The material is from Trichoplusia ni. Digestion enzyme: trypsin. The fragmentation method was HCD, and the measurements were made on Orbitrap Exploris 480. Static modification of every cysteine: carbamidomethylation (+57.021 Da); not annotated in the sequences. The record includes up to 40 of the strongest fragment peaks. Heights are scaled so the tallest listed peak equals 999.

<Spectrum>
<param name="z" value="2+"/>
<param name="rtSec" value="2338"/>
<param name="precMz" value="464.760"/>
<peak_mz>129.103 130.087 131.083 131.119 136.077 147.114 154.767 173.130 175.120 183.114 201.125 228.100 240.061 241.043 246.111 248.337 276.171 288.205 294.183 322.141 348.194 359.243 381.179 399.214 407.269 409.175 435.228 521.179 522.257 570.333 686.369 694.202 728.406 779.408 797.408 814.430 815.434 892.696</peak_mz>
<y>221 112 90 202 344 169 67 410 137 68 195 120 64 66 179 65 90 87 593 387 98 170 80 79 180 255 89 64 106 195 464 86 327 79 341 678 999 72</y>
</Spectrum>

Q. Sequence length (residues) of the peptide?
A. Residues: 8.

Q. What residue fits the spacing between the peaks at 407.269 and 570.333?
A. Gap 163.064: tyrosine (Y), residue mass 163.063.

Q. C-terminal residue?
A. It is lysine (K).

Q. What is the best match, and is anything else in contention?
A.
1. LSSAYIFK: 99%

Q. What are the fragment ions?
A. 129.103: y1-H2O, 130.087: y1-NH3, 136.077: imm(Y), 147.114: y1, 173.130: a2, 183.114: b2-H2O, 201.125: b2, 228.100: int. SSA-H2O, 246.111: int. SSA, 276.171: y2-H2O, 294.183: y2, 322.141: int. SAY, 348.194: int. AYI, 399.214: y7-H2O++, 407.269: y3, 409.175: int. SSAY, 435.228: int. SAYI, 522.257: b5, 570.333: y4, 728.406: y6, 815.434: y7

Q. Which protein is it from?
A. Zinc finger protein Xfin-like (LOC113492953, A0A7E5VE32), residues 59 to 66.

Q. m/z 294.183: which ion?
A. The peak at m/z 294.183 comes from y2, that is, the last 2 residues (FK), charge 1+.